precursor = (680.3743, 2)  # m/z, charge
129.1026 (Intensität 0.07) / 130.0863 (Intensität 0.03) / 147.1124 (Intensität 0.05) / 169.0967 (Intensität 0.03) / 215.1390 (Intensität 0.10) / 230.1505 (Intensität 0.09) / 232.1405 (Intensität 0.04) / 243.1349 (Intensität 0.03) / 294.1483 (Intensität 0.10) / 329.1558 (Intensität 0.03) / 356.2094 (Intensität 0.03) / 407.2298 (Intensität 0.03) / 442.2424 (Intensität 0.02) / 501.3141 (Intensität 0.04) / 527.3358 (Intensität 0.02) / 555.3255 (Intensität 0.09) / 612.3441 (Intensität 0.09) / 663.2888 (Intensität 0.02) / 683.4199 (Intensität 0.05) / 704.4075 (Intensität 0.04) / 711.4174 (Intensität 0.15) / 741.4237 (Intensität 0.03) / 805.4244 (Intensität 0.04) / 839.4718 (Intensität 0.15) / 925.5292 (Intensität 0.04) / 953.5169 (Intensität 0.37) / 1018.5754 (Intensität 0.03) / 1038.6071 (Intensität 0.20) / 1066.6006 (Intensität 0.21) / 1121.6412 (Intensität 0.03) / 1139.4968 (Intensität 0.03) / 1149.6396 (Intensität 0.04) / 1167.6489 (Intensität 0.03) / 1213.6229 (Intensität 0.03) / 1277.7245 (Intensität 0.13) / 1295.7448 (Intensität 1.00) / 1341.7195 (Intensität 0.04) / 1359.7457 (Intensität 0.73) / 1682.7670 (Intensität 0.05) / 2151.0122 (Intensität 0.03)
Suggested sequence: GRDLIGVQNLM[Oxidation]K
P(correct): 99%
Precursor mass error: +0.0 ppm
Share of listed intensity explained: 60%
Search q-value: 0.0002
Neutral mass: 1358.734 Da
Order taken from the database: G1-D3
Fragment annotation: 147.1124 = y1, 294.1483 = y2, 407.2298 = y3, 805.4244 = y7, 329.1558 = b3, 442.2424 = b4, 555.3255 = b5, 612.3441 = b6, 711.4174 = b7, 356.2094 = b7²⁺, 839.4718 = b8, 953.5169 = b9, 1066.6006 = b10, 1213.6229 = b11, 129.1026 = y1-H2O, 130.0863 = y1-NH3, 230.1505 = y2-CH4SO, 741.4237 = y7-CH4SO, 1149.6396 = b11-CH4SO, 683.4199 = a7, 1038.6071 = a10, 1359.7457 = precursor

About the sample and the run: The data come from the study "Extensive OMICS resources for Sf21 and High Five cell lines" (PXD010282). The study covers Spodoptera frugiperda and Trichoplusia ni. The sample was digested using trypsin. These are deconvoluted peaks, so an ion of higher charge, the precursor included, can appear at its 1+ m/z.